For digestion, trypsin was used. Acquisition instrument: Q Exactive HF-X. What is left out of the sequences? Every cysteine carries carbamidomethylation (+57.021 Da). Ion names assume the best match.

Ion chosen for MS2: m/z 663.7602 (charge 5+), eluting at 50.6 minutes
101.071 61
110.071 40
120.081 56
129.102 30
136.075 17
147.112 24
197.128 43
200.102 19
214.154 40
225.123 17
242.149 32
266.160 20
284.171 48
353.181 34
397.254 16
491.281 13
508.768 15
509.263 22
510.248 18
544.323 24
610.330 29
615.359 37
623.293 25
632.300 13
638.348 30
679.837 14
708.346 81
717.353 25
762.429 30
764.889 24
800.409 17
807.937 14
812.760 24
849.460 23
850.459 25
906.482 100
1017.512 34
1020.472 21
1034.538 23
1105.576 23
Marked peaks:
m/z 147.112: y1
m/z 491.281: y5
m/z 638.348: y6
m/z 610.330: b6
m/z 812.760: b21+++
m/z 850.459: b22+++
m/z 129.102: y1-H2O
m/z 101.071: Q immonium
m/z 110.071: H immonium
m/z 120.081: F immonium
Proposed sequence: SGLKSHVLQLTNHQVHRLEEELQFSLGSK
Match confidence: toss-up, 60%
Competing matches: none of these (toss-up, 40%)
Probable second peptide in the scan: QLQESLSHNPELGLAQGSFAFIHK (4+, m/z 663.60): b2 242.149, y2 284.171, y3 397.254, y4 544.323, y5 615.359, y6 762.429, y7 849.460, y8 906.482, y9 1034.538, y10 1105.576